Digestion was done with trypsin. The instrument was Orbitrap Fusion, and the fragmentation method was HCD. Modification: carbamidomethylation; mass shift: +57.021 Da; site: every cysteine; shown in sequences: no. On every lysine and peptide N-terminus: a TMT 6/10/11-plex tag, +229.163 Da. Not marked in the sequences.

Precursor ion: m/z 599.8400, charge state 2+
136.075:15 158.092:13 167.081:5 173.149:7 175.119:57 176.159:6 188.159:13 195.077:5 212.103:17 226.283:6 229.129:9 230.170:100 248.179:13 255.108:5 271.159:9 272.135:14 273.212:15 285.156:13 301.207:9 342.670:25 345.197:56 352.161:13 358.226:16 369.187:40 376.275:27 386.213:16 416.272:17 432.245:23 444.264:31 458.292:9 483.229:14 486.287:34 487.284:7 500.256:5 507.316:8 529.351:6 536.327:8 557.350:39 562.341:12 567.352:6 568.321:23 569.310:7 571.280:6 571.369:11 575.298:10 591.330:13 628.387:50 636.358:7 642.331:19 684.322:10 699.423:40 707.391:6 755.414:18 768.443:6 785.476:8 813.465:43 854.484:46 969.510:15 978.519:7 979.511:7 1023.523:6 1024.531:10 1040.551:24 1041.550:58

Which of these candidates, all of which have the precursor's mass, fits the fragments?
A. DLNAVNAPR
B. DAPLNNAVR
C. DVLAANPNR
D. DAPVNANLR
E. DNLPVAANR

Select C (DVLAANPNR). How many b and y ions match? 4 for A, 3 for B, 12 for C, 3 for D and 4 for E.

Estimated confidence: 99%
Peak assignments:
m/z 230.170: tag ion
m/z 175.119: y1
m/z 345.197: b1
m/z 628.387: b4
m/z 854.484: y8
m/z 813.465: b6
m/z 369.187: y3-NH3
m/z 699.423: b5
m/z 557.350: b3
m/z 444.264: b2
m/z 642.331: y6
m/z 755.414: y7
m/z 212.103: int NP
m/z 416.272: a2
m/z 386.213: y3
m/z 272.135: y2-NH3
m/z 483.229: y4-NH3
m/z 591.330: precursor-NH3++
m/z 158.092: y1-NH3
m/z 785.476: a6
m/z 529.351: a3
m/z 500.256: y4